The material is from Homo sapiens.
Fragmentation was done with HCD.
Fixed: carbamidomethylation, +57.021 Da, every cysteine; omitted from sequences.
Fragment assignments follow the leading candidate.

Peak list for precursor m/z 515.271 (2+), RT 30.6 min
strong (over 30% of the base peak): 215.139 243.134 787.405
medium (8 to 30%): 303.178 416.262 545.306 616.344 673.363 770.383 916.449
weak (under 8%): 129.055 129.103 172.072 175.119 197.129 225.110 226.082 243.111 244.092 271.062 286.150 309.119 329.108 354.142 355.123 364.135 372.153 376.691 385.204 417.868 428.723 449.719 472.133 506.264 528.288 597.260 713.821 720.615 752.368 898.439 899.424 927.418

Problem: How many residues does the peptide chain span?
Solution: The peptide has 9 residues.

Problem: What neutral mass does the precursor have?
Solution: 1028.527 Da; that is (m/z − 1.00728) times 2.

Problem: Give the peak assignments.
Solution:
ion	m/z
y1 +R	175.119
y2 +Q	303.178
y3 +I	416.262
y4 +E	545.306
y5 +A	616.344
y6 +G	673.363
y7 +N	787.405
y8 +E	916.449
b2 +LE	243.134
y2-NH3	286.150
y7-NH3	770.383
y7-H2O 2+	385.204
y8-H2O	898.439
y8-NH3	899.424
y8-H2O 2+	449.719
a2	215.139
precursor-H2O 2+	506.264
internal NG	172.072
internal EN-H2O	226.082
internal NGA	243.111
internal EN	244.092
internal ENGA	372.153

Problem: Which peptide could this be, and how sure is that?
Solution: LENGAEIQR
Est. probability: 99%
Not ruled out: none

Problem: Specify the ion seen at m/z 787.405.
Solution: Assignment for m/z 787.405: y7, i.e. the last 7 residues (NGAEIQR), charge 1+.

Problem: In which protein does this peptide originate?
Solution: Aspartoacylase (ASPA, P45381), residues 35 to 43.

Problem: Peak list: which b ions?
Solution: b2.

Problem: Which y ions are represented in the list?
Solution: y1, y2, y3, y4, y5, y6, y7 and y8.